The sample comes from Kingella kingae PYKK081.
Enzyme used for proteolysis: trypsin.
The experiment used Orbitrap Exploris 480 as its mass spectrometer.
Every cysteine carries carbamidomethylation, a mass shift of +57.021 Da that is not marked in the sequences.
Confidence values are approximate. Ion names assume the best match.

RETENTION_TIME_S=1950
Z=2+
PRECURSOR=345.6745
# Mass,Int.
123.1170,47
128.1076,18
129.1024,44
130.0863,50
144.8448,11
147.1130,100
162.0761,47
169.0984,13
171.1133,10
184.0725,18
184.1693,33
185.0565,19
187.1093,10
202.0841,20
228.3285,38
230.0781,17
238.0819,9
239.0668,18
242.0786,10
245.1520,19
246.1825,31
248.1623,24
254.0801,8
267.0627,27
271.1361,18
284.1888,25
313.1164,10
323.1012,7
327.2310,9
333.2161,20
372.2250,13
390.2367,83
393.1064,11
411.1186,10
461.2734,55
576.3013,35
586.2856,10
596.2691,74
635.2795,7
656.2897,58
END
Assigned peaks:
129.10	y1-H2O
130.09	y1-NH3
147.11	y1
187.11	y4-NH3 2+
202.08	a2
230.08	b2
246.18	y2
333.22	y3
372.23	y4-H2O
390.24	y4
461.27	y5
576.30	y6
Best candidate: NDAGSVK, 0.99
PTMs: none
Elemental formula: C27H47N9O12
Calculated monoisotopic mass: 689.3344 Da
Intensity explained: 44%
From protein: PilA1 (pilA1, D4P891)
Residues: 121-127
Observed mass: 689.334 Da
Order not shown by the fragments: none